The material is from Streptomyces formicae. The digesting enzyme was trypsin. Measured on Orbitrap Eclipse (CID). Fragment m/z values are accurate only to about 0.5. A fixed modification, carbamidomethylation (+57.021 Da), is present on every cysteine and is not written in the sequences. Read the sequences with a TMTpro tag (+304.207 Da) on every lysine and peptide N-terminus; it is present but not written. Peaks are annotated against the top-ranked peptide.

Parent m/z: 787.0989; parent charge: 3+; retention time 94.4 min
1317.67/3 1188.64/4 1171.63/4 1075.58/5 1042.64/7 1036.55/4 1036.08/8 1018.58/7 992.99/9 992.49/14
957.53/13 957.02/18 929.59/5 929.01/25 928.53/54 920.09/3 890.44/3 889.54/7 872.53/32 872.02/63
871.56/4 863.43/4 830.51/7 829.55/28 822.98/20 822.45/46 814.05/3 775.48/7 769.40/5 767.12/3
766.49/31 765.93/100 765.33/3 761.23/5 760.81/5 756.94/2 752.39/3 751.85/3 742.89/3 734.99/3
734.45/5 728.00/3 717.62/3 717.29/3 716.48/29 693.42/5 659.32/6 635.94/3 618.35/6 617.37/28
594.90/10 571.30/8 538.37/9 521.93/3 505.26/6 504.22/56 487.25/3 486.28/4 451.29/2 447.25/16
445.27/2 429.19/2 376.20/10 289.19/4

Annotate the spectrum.
765.93 → b12^2
504.22 → y5
822.45 → b13^2
716.48 → y7
829.55 → y8
617.37 → y6
929.01 → b15^2
957.02 → b16^2
447.25 → y4
992.49 → y19^2 or b17^2
376.20 → y3
594.90 → b9^2
538.37 → b8^2
1036.08 → b18^2
1042.64 → y10
889.54 → b6
1018.58 → b7
830.51 → y8 M+1
1075.58 → b8
1171.63 → y11
486.28 → y5-18
289.19 → y2
1188.64 → b9
1317.67 → b10
521.93 → y10^2
717.29 → y7 M+1
890.44 → b6 M+1
756.94 → b12-18^2

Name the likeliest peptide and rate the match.
AEIDGVEGLENVIVIGASNR (99%)

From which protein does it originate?
AAA ATPase forming ring-shaped complexes (arc, A0A291Q4L0), residues 376 to 395.

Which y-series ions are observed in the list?
y2, y3, y4, y5, y6, y7, y8, y10 and y11.

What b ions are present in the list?
b6, b7, b8, b9, b10, b12, b13, b15, b16 and b18.

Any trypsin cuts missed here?
Zero.